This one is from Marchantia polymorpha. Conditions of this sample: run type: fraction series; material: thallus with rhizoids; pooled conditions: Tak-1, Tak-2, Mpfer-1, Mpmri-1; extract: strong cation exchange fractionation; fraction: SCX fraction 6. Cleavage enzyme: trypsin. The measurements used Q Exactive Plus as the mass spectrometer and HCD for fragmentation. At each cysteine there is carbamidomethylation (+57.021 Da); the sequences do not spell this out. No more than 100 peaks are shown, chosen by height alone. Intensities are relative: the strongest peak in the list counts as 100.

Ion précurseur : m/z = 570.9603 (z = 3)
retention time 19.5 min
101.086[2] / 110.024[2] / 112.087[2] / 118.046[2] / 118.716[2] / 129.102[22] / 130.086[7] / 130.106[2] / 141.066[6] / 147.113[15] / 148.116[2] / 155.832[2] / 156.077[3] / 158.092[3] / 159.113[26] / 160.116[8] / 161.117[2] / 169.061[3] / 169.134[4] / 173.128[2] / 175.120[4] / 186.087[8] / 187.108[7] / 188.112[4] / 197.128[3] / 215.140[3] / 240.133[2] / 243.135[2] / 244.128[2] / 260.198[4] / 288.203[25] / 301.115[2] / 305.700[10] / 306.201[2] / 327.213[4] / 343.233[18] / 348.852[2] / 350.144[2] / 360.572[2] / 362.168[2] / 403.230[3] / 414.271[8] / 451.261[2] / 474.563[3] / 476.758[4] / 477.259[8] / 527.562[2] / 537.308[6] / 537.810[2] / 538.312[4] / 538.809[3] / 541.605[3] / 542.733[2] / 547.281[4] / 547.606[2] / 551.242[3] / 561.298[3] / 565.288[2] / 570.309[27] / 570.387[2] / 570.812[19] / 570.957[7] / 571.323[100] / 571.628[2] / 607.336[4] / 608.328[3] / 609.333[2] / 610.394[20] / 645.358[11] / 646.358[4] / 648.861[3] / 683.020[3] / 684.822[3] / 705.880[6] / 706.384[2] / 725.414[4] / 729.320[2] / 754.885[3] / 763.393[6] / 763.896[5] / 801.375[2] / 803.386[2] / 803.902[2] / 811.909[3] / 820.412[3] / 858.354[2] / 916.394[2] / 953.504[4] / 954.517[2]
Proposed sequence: ANDNGKEEKDPVAPVK (prob. 0.99)
Share of listed intensity explained: 34%
Cleavages seen: 11 of 15
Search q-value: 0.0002
Residues whose order the peaks leave open: G5-E7, P11-V12, P14-V15
Fragment ions:
129.102,y(1)-H2O
610.394,y(6)
343.233,y(3)
147.113,y(1)
305.700,y(6)^2
186.087,b(2)
414.271,y(4)
570.957,prec^3
130.086,y(1)-NH3
763.393,y(14)^2
705.880,y(13)^2
763.896,y(14)^2 isotope
725.414,y(7)
547.281,y(15)^3
811.909,y(15)-NH3^2
684.822,b(13)^2
820.412,y(15)^2
551.242,b(10)^2
648.861,y(12)^2
169.061,b(2)-NH3
158.092,a(2)
754.885,y(14)-NH3^2
130.106,y(1)-H2O isotope
729.320,b(7)
306.201,y(6)^2 isotope
706.384,y(13)^2 isotope
542.733,b(10)-NH3^2
858.354,b(8)
148.116,y(1) isotope
301.115,b(3)
565.288,prec-NH3^3